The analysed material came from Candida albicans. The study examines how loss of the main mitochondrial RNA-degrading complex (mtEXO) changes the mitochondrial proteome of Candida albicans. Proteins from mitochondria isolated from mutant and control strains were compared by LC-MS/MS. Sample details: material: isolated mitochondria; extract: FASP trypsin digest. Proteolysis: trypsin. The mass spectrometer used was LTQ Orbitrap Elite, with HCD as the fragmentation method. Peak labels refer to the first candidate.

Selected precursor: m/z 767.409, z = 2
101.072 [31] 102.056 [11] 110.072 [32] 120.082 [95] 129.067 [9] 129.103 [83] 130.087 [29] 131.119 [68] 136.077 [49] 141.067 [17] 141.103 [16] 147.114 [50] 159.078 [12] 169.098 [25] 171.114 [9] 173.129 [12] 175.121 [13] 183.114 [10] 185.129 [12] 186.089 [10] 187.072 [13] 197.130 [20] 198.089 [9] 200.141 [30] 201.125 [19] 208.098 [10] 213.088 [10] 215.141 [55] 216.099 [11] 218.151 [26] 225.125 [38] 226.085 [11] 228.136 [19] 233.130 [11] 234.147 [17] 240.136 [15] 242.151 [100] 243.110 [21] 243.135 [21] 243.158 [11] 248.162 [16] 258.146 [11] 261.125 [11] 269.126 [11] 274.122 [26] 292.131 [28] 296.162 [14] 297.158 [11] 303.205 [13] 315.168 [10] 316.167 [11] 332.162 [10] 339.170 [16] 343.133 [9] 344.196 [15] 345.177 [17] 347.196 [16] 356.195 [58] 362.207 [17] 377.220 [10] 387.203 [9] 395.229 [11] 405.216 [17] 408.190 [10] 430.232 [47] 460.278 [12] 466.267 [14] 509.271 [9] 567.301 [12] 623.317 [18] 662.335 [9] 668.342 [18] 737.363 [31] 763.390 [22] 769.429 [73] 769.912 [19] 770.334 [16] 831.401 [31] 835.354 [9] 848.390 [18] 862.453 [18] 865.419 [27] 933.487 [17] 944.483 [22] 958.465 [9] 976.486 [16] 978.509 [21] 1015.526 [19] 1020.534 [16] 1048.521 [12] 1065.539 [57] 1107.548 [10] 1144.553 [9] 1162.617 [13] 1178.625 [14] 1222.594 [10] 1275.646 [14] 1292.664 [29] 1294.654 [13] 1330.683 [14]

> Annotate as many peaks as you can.
147.114: y1 | 248.162: y2 | 395.229: y3 | 509.271: y4 | 623.317: y5 | 737.363: y6 | 865.419: y7 | 978.509: y8 | 1065.539: y9 | 1178.625: y10 | 1292.664: y11 | 242.151: b2 | 356.195: b3 | 129.103: y1-H2O | 130.087: y1-NH3 | 377.220: y3-H2O | 848.390: y7-NH3 | 1048.521: y9-NH3 | 1275.646: y11-NH3 | 225.125: b2-NH3 | 339.170: b3-NH3 | 297.158: int. NLS-H2O | 315.168: int. NLS | 101.072: Imm-Q | 120.082: Imm-F

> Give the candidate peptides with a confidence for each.
LQNLSLQNNNFTK
Match probability: 99%

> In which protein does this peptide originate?
mRNA export factor MEX67 (MEX67, P84149), residues 212 to 224.

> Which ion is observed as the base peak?
Identity of m/z 242.151: b2 - the first 2 residues (LQ), charge 1+.

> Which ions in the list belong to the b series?
b2 and b3.

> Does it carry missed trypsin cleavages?
Missed sites: 0.